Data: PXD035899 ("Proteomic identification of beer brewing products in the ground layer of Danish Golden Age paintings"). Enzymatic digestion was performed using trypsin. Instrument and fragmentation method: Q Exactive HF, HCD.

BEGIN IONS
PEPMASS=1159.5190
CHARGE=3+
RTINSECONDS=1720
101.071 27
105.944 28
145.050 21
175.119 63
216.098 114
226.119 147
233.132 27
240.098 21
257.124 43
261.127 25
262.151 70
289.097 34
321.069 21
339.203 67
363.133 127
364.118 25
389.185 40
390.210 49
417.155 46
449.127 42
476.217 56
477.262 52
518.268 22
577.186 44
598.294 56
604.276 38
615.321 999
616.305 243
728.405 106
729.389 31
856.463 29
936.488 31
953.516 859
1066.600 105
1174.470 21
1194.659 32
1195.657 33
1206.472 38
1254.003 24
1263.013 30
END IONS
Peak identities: {"101.071": "Imm-Q", "175.119": "y_1", "216.098": "b_2", "226.119": "internal PQ", "257.124": "internal QQ", "262.151": "y_2", "289.097": "internal QC[+57.0215]", "321.069": "internal C[+57.0215]C[+57.0215]", "339.203": "internal QLP", "390.210": "y_3", "417.155": "internal QQC[+57.0215]", "449.127": "internal QC[+57.0215]C[+57.0215]", "477.262": "y_8(2+)", "518.268": "y_4", "577.186": "internal QQC[+57.0215]C[+57.0215]", "598.294": "y_5-NH3", "615.321": "y_5", "728.405": "y_6", "856.463": "y_7", "936.488": "y_8-NH3", "953.516": "y_8", "1066.600": "y_9", "1194.659": "y_10", "1195.657": "y_10 isotope"}
Proposed peptides:
* SQMLQQSSC[+57.0215]HMMQQQC[+57.0215]C[+57.0215]QQLPQIPQQSR selected as M+1 | very likely, 90%
Modifications: carbamidomethylation on C9, carbamidomethylation on C16 and carbamidomethylation on C17 | Monoisotopic mass: 3474.5142 Da | Intensity explained: 79% | Bonds covered: 11 of 27 | Precursor neutral mass: 3475.535 Da (M+1 peak)